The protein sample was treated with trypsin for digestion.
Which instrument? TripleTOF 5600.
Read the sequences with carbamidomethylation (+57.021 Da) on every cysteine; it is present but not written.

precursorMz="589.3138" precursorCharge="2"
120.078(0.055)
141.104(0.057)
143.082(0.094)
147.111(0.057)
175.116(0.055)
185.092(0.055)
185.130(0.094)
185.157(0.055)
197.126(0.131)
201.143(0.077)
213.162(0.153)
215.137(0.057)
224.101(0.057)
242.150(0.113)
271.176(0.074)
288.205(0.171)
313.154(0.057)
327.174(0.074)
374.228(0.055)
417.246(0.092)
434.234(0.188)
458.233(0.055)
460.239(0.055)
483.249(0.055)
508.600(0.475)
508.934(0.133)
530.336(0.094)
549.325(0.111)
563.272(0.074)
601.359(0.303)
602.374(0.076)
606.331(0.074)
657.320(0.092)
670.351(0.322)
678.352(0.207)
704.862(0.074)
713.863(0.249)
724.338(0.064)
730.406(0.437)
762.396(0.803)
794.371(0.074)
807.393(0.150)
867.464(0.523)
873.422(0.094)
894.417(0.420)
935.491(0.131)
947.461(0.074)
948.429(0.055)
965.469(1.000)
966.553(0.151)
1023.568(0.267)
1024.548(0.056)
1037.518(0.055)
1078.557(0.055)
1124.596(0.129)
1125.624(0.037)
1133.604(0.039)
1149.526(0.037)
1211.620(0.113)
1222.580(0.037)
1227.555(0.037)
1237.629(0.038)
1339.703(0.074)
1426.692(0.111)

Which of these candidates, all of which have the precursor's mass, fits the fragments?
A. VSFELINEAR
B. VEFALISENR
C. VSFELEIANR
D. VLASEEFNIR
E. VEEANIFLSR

D = VLASEEFNIR.

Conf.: near certain, 99%
Ions assigned: y8 at 965.469 | y7 at 894.417 | y5 at 678.352 | y2 at 288.205 | b2 at 213.162 | y6 at 807.393 | y4 at 549.325 | y2-NH3 at 271.176 | y8-H2O at 947.461 | immonium F at 120.078 | y1 at 175.116 | y8-NH3 at 948.429 | y9 at 1078.557